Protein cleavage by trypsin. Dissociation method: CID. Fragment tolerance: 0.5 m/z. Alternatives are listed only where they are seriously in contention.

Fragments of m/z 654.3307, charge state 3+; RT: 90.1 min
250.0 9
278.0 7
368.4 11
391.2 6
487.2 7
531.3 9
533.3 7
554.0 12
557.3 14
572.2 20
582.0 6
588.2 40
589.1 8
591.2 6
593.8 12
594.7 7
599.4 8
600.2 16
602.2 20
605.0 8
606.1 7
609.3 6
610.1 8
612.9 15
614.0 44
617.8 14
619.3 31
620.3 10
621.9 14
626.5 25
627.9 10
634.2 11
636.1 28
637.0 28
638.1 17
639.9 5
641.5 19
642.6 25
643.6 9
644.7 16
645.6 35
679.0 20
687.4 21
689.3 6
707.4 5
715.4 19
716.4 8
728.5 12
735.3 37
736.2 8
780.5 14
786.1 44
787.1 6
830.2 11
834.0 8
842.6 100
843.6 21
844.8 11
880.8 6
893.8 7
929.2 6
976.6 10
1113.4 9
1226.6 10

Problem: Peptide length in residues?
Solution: Residues: 16.

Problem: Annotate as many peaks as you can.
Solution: y14^2+ 842.6, y13^2+ 786.1, b10^2+ 614.0, y5 588.2, y6 735.3, b11^2+ 687.4, b13^2+ 780.5, b9^2+ 557.3, y12^2+ 728.5, y6^2+ 368.4, b14^2+ 830.2, b10 1226.6, b9 1113.4, a2 250.0, y4 531.3, y5 isotope 589.1, y6 isotope 736.2, b15^2+ 893.8, b2 278.0, b3 391.2

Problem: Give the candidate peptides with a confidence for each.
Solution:
1. NYLDVIEHELFGEVQR: 99%

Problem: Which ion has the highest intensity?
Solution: Peak at m/z 842.6, assigned y14^2+: the last 14 residues (LDVIEHELFGEVQR), charge 2+.

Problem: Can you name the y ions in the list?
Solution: y4, y5, y6, y12, y13 and y14.

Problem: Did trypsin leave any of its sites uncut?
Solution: Count: 0.